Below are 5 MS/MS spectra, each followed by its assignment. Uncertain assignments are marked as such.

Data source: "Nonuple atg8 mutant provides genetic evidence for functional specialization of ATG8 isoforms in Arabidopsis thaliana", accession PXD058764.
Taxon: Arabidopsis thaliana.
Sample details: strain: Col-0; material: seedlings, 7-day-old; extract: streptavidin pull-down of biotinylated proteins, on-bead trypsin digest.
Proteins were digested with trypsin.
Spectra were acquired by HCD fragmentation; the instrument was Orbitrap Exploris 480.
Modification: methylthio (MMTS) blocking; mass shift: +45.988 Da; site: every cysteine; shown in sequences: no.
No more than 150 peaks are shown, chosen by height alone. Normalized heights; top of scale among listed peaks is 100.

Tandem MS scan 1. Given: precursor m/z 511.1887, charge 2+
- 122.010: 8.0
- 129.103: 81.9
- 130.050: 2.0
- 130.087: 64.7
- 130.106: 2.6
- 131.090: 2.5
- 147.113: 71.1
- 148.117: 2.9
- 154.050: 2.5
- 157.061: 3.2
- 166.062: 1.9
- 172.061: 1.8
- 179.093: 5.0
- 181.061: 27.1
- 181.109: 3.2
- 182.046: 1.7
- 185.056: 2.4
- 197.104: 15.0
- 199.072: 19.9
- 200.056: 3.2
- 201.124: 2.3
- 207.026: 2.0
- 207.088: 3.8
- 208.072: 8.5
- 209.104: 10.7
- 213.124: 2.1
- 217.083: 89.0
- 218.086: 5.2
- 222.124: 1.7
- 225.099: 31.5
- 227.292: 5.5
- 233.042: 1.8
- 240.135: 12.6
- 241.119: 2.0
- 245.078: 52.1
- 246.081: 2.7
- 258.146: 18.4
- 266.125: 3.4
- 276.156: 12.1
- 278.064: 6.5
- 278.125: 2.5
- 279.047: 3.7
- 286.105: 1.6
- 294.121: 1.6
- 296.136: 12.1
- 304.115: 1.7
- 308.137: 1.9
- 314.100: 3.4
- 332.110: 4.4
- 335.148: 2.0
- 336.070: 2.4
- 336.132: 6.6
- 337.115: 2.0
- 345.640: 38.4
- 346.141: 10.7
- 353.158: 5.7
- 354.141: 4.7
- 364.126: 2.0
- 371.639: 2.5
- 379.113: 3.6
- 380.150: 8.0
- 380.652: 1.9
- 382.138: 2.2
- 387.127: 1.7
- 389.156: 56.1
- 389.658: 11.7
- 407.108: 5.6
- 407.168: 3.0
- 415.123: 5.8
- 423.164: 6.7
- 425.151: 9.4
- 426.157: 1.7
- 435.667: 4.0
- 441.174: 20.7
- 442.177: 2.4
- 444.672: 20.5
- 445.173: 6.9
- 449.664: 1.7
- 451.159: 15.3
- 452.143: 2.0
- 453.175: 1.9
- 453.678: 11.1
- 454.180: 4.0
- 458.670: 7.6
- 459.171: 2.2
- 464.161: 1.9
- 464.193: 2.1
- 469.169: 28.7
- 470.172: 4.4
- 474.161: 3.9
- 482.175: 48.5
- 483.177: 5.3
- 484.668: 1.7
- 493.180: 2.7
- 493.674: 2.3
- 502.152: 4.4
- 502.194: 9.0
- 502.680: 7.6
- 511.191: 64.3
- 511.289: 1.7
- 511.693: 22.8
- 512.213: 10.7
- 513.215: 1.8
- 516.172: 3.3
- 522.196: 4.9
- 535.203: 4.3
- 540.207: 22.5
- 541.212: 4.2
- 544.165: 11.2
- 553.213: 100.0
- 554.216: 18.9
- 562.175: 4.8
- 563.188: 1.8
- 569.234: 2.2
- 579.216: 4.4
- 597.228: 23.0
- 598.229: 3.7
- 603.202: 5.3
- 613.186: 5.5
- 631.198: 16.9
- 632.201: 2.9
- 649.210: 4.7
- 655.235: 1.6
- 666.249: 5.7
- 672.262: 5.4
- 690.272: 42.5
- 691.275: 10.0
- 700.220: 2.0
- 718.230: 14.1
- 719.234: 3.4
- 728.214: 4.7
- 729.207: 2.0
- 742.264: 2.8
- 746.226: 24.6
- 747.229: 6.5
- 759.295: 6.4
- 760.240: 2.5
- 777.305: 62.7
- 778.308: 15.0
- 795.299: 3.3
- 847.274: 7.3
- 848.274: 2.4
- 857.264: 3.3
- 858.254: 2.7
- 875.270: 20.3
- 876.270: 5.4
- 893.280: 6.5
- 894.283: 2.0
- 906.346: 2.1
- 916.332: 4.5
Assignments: 147.113 -> y1 +K | 276.156 -> y2 +E | 425.151 -> y3 +C | 482.175 -> y4 +G | 553.213 -> y5 +A | 690.272 -> y6 +H | 345.640 -> y6++ | 777.305 -> y7 +S | 389.156 -> y7++ | 906.346 -> y8 +E | 453.678 -> y8++ | 245.078 -> b2 +DE | 332.110 -> b3 +S | 469.169 -> b4 +H | 540.207 -> b5 +A | 597.228 -> b6 +G | 746.226 -> b7 +C | 875.270 -> b8 +E | 129.103 -> y1-H2O | 130.087 -> y1-NH3 | 258.146 -> y2-H2O | 464.161 -> y4-H2O | 535.203 -> y5-H2O | 672.262 -> y6-H2O | 759.295 -> y7-H2O | 380.150 -> y7-H2O++ | 444.672 -> y8-H2O++ | 314.100 -> b3-H2O | 451.159 -> b4-H2O | 522.196 -> b5-H2O | 579.216 -> b6-H2O | 728.214 -> b7-H2O | 857.264 -> b8-H2O | 217.083 -> a2 | 304.115 -> a3 | 441.174 -> a4 | 512.213 -> a5 | 569.234 -> a6 | 718.230 -> a7 | 847.274 -> a8 | 502.680 -> precursor-NH3++ | 511.191 -> precursor++ | 181.109 -> int(HA-CO) | 197.104 -> int(SH-CO) | 207.026 -> int(GC) | 207.088 -> int(SH-H2O) | 209.104 -> int(HA) | 225.099 -> int(SH) | 266.125 -> int(HAG) | 278.064 -> int(AGC) | 278.125 -> int(SHA-H2O) | 279.047 -> int(CE) | 296.136 -> int(SHA) | 336.070 -> int(GCE) | 336.132 -> int(ESH-H2O) | 353.158 -> int(SHAG) | 354.141 -> int(ESH) | 407.108 -> int(AGCE) | 415.123 -> int(HAGC) | 130.106 -> y1-H2O isotope | 131.090 -> y1-NH3 isotope | 148.117 -> y1 isotope | 218.086 -> a2 isotope | 246.081 -> b2 isotope | 346.141 -> y6++ isotope | 380.652 -> y7-H2O++ isotope | 389.658 -> y7++ isotope | 426.157 -> y3 isotope | 442.177 -> a4 isotope | 445.173 -> y8-H2O++ isotope | 454.180 -> y8++ isotope | 470.172 -> b4 isotope | 483.177 -> y4 isotope | 511.693 -> precursor++ isotope | 513.215 -> a5 isotope | 541.212 -> b5 isotope | 554.216 -> y5 isotope | 598.229 -> b6 isotope | 691.275 -> y6 isotope | 719.234 -> a7 isotope | 747.229 -> b7 isotope | 778.308 -> y7 isotope | 848.274 -> a8 isotope | 876.270 -> b8 isotope
Best match: DESHAGCEK
Confidence: 99%
Theoretical neutral mass: 1020.3641 Da; Precursor mass error: -1.2 ppm; Matched intensity: 83%; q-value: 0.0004; Source protein: Albumin (ALB, P02769); Organism: Bos taurus; Measured neutral mass: 1020.363 Da

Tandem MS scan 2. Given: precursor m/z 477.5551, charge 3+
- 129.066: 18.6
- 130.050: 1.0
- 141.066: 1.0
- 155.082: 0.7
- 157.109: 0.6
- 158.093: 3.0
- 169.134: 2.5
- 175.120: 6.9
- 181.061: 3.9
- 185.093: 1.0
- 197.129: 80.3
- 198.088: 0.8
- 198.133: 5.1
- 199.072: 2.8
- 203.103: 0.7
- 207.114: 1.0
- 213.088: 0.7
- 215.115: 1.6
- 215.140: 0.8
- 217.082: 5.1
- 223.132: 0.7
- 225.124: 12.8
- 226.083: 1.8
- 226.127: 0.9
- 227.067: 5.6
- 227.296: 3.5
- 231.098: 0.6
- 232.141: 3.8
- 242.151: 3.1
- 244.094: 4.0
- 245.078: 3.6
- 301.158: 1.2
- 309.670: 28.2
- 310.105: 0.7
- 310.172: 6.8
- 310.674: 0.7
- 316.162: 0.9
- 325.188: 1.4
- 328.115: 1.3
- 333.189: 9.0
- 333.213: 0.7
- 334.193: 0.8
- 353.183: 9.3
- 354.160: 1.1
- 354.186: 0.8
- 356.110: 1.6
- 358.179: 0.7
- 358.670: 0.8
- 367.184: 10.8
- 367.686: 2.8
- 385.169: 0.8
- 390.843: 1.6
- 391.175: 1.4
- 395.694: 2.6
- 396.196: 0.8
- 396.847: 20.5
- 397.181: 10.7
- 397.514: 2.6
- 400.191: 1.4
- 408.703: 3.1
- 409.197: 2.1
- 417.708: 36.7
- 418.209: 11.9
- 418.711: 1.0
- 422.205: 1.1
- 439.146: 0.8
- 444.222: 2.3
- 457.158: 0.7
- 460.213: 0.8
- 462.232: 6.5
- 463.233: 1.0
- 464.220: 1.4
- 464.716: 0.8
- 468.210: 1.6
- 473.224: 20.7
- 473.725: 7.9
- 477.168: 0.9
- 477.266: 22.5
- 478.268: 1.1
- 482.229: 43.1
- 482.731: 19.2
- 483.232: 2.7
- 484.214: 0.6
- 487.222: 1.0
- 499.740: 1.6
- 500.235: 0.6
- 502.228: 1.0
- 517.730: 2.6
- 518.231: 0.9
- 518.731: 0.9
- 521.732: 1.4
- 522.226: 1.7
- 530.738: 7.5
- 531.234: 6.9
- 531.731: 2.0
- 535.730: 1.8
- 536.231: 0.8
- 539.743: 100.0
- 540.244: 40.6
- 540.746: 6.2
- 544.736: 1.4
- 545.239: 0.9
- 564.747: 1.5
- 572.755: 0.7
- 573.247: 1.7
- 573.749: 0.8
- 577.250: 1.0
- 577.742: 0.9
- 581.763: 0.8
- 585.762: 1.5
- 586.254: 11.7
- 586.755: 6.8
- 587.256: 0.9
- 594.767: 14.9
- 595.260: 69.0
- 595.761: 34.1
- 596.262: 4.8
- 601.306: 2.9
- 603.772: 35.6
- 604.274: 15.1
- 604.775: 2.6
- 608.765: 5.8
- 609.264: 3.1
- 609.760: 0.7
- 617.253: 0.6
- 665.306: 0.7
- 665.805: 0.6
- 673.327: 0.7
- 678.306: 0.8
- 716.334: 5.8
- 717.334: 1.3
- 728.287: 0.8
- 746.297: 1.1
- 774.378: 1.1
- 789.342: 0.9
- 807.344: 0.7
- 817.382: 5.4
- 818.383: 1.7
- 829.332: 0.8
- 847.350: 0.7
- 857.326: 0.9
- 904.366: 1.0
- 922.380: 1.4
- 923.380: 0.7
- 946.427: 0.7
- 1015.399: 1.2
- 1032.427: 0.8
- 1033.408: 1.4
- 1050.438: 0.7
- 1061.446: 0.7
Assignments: 175.120 -> y1 +R | 232.141 -> y2 +G | 333.189 -> y3 +T | 462.232 -> y4 +E | 309.670 -> y5++ +R | 367.184 -> y6++ +D | 417.708 -> y7++ +T | 482.229 -> y8++ +E | 539.743 -> y9++ +D | 603.772 -> y10++ +Q | 225.124 -> b2 +[Glu->pyro-Glu]-EI | 353.183 -> b3 +Q | 468.210 -> b4 +D | 157.109 -> y1-H2O | 158.093 -> y1-NH3 | 215.115 -> y2-NH3 | 316.162 -> y3-NH3 | 444.222 -> y4-H2O | 601.306 -> y5-NH3 | 301.158 -> y5-NH3++ | 716.334 -> y6-NH3 | 358.179 -> y6-H2O++ | 358.670 -> y6-NH3++ | 817.382 -> y7-NH3 | 408.703 -> y7-H2O++ | 409.197 -> y7-NH3++ | 946.427 -> y8-NH3 | 473.224 -> y8-H2O++ | 1061.446 -> y9-NH3 | 530.738 -> y9-H2O++ | 594.767 -> y10-H2O++ | 595.260 -> y10-NH3++ | 207.114 -> b2-H2O | 197.129 -> a2 | 325.188 -> a3 | 199.072 -> int(TD-H2O) | 203.103 -> int(ET-CO) | 213.088 -> int(ET-H2O) | 217.082 -> int(TD) | 227.067 -> int(DE-H2O) | 231.098 -> int(ET) | 242.151 -> int(IQ) | 244.094 -> int(QD) | 245.078 -> int(DE) | 502.228 -> int(ETDR) | 198.133 -> a2 isotope | 226.127 -> b2 isotope | 310.172 -> y5++ isotope | 310.674 -> y5++ 2nd isotope | 334.193 -> y3 isotope | 354.186 -> b3 isotope | 367.686 -> y6++ isotope | 418.209 -> y7++ isotope | 418.711 -> y7++ 2nd isotope | 463.233 -> y4 isotope | 473.725 -> y8-H2O++ isotope | 482.731 -> y8++ isotope | 483.232 -> y8++ 2nd isotope | 540.244 -> y9++ isotope | 540.746 -> y9++ 2nd isotope | 595.761 -> y10-NH3++ isotope | 596.262 -> y10-NH3++ 2nd isotope | 604.274 -> y10++ isotope | 604.775 -> y10++ 2nd isotope | 717.334 -> y6-NH3 isotope | 818.383 -> y7-NH3 isotope
Best match: [Glu->pyro-Glu]-EIQDETDRETGR
Confidence: 75%
Measured neutral mass: 1429.643 Da

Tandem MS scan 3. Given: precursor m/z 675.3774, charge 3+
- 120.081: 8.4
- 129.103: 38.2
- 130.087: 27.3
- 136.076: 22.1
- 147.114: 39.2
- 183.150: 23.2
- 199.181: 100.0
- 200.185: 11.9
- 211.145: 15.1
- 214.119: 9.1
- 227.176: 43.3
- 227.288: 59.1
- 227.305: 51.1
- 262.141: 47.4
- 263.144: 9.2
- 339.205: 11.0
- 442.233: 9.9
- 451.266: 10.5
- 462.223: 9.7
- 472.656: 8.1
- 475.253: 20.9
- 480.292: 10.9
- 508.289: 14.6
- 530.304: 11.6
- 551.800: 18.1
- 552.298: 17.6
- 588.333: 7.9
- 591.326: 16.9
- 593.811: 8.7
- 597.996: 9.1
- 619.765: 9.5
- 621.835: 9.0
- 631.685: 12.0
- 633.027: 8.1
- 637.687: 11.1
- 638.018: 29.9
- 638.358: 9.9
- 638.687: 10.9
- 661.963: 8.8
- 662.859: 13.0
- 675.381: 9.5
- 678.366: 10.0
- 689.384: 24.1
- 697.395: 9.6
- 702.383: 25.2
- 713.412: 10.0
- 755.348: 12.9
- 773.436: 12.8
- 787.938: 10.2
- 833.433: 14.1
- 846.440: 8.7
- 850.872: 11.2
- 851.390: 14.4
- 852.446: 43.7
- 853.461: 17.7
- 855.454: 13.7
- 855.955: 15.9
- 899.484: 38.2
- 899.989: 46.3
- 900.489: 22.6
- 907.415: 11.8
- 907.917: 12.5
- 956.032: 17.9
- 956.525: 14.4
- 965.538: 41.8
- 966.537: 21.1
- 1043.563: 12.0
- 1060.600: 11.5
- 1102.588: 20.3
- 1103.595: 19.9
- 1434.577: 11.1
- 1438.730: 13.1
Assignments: 147.114 -> y1 +K | 262.141 -> y2 +D | 475.253 -> y4 +NV | 588.333 -> y5 +L | 689.384 -> y6 +T | 852.446 -> y7 +Y | 965.538 -> y8 +L | 1102.588 -> y9 +H | 551.800 -> y9++ | 702.383 -> y12++ +TSL | 899.484 -> y16++ | 956.032 -> y17++ +L | 637.687 -> y17+++ | 227.176 -> b2 +IL | 451.266 -> b4 +AH[Oxidation] | 508.289 -> b5 +G | 530.304 -> b10++ | 129.103 -> y1-H2O | 130.087 -> y1-NH3 | 855.454 -> y15-NH3++ | 199.181 -> a2 | 480.292 -> a5 | 675.381 -> precursor+++ | 214.119 -> int(NV) | 442.233 -> int(LNVD) | 136.076 -> immonium Y | 200.185 -> a2 isotope | 263.144 -> y2 isotope | 552.298 -> y9++ isotope | 855.955 -> y15-NH3++ isotope | 899.989 -> y16++ isotope | 900.489 -> y16++ 2nd isotope | 956.525 -> y17++ isotope | 966.537 -> y8 isotope | 1103.595 -> y9 isotope
Best match: ILAH[Oxidation]GITSLHLYTLNVDK
Confidence: 70%
Measured neutral mass: 2023.110 Da

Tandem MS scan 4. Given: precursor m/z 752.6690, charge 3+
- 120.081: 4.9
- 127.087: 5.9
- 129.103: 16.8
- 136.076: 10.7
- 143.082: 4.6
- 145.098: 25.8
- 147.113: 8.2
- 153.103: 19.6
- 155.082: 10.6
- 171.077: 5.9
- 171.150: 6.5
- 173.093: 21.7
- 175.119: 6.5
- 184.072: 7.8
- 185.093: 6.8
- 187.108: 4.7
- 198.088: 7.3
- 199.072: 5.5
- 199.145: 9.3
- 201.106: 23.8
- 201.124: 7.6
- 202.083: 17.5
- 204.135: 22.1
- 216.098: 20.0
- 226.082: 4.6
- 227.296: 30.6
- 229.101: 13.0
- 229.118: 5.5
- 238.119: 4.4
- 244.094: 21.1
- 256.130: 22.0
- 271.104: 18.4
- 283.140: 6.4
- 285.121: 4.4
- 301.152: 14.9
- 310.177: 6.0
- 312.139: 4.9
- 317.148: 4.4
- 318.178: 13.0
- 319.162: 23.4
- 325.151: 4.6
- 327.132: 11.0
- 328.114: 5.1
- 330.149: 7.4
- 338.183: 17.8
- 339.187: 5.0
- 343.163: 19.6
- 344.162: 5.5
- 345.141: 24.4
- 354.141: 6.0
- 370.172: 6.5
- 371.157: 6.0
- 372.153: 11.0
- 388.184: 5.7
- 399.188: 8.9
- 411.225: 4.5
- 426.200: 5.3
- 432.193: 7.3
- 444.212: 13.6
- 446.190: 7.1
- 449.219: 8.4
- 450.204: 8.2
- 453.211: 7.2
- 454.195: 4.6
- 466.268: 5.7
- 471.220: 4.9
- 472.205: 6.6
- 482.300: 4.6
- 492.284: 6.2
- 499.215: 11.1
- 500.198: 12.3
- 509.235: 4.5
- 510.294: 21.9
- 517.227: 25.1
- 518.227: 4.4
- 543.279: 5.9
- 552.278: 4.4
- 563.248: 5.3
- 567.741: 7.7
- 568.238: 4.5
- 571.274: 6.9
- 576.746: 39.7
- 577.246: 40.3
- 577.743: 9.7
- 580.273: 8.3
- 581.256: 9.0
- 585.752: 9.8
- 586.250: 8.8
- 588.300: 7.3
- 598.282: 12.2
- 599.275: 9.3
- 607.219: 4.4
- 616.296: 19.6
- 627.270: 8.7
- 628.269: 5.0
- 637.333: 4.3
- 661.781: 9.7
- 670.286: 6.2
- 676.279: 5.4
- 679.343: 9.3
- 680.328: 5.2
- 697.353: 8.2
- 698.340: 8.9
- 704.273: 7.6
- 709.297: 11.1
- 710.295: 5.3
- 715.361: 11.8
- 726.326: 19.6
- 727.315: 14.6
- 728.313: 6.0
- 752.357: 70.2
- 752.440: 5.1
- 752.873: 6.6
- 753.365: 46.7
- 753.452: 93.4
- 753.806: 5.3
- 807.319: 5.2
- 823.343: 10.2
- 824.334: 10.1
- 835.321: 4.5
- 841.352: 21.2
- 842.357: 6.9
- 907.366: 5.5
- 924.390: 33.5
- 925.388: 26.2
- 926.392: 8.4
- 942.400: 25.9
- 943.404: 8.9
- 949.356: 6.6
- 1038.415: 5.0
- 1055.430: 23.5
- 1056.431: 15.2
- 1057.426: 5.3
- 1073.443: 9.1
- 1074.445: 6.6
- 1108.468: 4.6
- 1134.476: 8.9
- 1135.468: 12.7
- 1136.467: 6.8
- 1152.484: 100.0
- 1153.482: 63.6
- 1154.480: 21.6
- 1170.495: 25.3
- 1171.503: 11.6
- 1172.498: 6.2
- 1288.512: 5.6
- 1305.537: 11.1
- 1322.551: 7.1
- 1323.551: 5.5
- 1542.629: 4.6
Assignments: 147.113 -> y1 +K | 204.135 -> y2 +G | 318.178 -> y3 +N | 449.219 -> y4 +M | 726.326 -> y7 +GGY | 823.343 -> y8 +N[Ammonia-loss] | 924.390 -> y9 +T | 1055.430 -> y10 +M | 1152.484 -> y11 +P | 576.746 -> y11++ | 627.270 -> y12++ +T | 173.093 -> b2 +AT | 388.184 -> b4 +TN | 517.227 -> b5 +E | 616.296 -> b6 +V | 715.361 -> b7 +V | 129.103 -> y1-H2O | 187.108 -> y2-NH3 | 301.152 -> y3-NH3 | 432.193 -> y4-NH3 | 709.297 -> y7-NH3 | 907.366 -> y9-NH3 | 1134.476 -> y11-H2O | 1135.468 -> y11-NH3 | 567.741 -> y11-H2O++ | 1322.551 -> y13-H2O | 661.781 -> y13-H2O++ | 155.082 -> b2-H2O | 256.130 -> b3-H2O | 370.172 -> b4-H2O | 371.157 -> b4-NH3 | 499.215 -> b5-H2O | 500.198 -> b5-NH3 | 598.282 -> b6-H2O | 697.353 -> b7-H2O | 698.340 -> b7-NH3 | 145.098 -> a2 | 588.300 -> a6 | 171.077 -> int(TN[Ammonia-loss]-CO) | 171.150 -> int(VV-CO) | 184.072 -> int(SN-H2O) | 198.088 -> int(TN-H2O) | 199.072 -> int(TN[Ammonia-loss]) | 199.145 -> int(VV) | 201.106 -> int(PM-CO) | 201.124 -> int(EV-CO) | 202.083 -> int(SN) | 216.098 -> int(TN) | 226.082 -> int(NE-H2O) | 229.101 -> int(PM) | 229.118 -> int(EV) | 244.094 -> int(NE) | 312.139 -> int(TPM-H2O) | 317.148 -> int(TTN) | 325.151 -> int(NEV-H2O) | 327.132 -> int(TNE-H2O) | 330.149 -> int(TPM) | 343.163 -> int(NEV) | 345.141 -> int(TNE) | 444.212 -> int(TNEV) | 446.190 -> int(TTNE) | 136.076 -> immonium Y | 518.227 -> b5 isotope | 568.238 -> y11-H2O++ isotope | 577.246 -> y11++ isotope | 577.743 -> y11++ 2nd isotope | 710.295 -> y7-NH3 isotope | 925.388 -> y9 isotope | 926.392 -> y9 2nd isotope | 1056.431 -> y10 isotope | 1057.426 -> y10 2nd isotope | 1136.467 -> y11-NH3 isotope | 1153.482 -> y11 isotope | 1154.480 -> y11 2nd isotope | 1323.551 -> y13-H2O isotope
Best match: ATTNEVVSNSTPMTN[Ammonia-loss]GGYMNGK
Confidence: 75%
Measured neutral mass: 2254.985 Da

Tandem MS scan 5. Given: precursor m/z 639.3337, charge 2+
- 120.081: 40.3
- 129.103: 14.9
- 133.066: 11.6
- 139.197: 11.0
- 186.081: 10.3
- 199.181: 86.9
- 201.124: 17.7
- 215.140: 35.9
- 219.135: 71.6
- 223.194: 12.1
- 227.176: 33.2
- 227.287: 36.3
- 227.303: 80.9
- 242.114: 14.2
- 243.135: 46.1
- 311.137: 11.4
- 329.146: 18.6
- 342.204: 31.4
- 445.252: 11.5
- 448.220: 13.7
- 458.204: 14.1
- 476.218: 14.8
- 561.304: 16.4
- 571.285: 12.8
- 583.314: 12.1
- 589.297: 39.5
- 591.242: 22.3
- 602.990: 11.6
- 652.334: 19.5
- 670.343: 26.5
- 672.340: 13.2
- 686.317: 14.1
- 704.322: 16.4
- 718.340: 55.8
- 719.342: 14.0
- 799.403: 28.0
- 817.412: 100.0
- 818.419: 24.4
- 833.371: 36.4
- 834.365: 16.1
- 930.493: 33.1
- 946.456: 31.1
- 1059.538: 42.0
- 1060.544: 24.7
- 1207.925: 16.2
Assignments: 219.135 -> y2 +LS | 227.176 -> b2 +LL | 342.204 -> b3 +D | 583.314 -> b6 +PGS | 670.343 -> b7 +S | 817.412 -> b8 +F | 930.493 -> b9 +L | 1059.538 -> b10 +E | 201.124 -> y2-H2O | 652.334 -> b7-H2O | 799.403 -> b8-H2O | 199.181 -> a2 | 215.140 -> int(LE-CO) | 242.114 -> int(PGS) | 243.135 -> int(LE) | 329.146 -> int(PGSS) | 476.218 -> int(PGSSF) | 589.297 -> int(PGSSFL) | 120.081 -> immonium F | 818.419 -> b8 isotope | 1060.544 -> b10 isotope
Best match: LLDPGSSFLELS
Confidence: 99%
Theoretical neutral mass: 1276.6551 Da; Precursor mass error: -1.7 ppm; Matched intensity: 60%; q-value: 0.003; Source protein: Methylcrotonoyl-CoA carboxylase beta chain, mitochondrial (MCCB, Q9LDD8); Organism: Arabidopsis thaliana; Measured neutral mass: 1276.653 Da